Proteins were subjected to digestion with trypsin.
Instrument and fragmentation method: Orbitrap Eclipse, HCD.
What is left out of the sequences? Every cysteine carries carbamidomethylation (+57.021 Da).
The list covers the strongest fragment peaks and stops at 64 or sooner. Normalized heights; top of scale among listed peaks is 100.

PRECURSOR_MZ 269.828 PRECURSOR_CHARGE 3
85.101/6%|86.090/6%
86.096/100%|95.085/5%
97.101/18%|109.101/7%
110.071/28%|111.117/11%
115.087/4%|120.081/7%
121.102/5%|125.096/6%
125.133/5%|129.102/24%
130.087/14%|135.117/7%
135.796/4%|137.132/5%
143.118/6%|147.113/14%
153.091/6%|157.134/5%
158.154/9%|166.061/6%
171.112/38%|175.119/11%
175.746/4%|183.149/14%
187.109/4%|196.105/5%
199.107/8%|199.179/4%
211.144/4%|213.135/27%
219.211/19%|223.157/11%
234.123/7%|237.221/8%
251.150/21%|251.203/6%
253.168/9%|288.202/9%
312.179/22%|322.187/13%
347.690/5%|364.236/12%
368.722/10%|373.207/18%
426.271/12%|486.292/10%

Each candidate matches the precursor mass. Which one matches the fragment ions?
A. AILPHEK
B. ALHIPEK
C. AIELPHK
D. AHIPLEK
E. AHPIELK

It is B, ALHIPEK. Matching the b and y ions to the spectrum gives 3 for A, 7 for B, 3 for C, 4 for D and 2 for E.

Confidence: secure
Peak annotations:
ion	m/z
y1	147.113
y3	373.207
y3^2	187.109
y4	486.292
y5^2	312.179
y6^2	368.722
b3	322.187
y1-H2O	129.102
y1-NH3	130.087
a2	157.134
int. LHI	364.236
immonium L/I	86.096
immonium H	110.071